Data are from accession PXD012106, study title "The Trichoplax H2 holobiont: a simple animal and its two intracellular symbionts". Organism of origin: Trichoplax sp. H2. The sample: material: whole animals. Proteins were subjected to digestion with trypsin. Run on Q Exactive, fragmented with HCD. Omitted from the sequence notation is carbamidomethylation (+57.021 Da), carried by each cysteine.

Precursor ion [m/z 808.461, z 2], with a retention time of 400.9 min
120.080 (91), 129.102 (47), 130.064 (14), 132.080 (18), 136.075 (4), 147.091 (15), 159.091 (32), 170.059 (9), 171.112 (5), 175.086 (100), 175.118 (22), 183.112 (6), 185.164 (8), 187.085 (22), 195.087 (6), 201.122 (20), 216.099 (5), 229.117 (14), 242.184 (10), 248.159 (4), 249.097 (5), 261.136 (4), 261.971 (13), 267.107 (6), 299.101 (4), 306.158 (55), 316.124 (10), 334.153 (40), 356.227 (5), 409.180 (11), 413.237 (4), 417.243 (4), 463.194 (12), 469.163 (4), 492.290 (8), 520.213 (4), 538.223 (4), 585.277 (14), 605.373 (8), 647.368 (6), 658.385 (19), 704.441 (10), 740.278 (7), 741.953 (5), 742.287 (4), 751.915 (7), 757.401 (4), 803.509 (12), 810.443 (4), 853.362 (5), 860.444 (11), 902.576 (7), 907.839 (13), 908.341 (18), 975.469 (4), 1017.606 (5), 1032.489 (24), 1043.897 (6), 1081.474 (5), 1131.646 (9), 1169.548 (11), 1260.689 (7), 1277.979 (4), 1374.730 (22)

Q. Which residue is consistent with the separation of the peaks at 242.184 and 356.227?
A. Taking the difference yields 114.043, in agreement with asparagine (N), residue mass 114.043.

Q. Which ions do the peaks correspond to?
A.
175.118	y1
492.290	y4
605.373	y5
704.441	y6
803.509	y7
902.576	y8
1017.606	y9
1131.646	y10
1260.689	y11
1374.730	y12
751.915	y13(2+)
242.184	b2
356.227	b3
413.237	DVVV internal
120.080	immonium F

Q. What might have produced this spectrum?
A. LKNENDVVVLGLFR (prob. 0.99)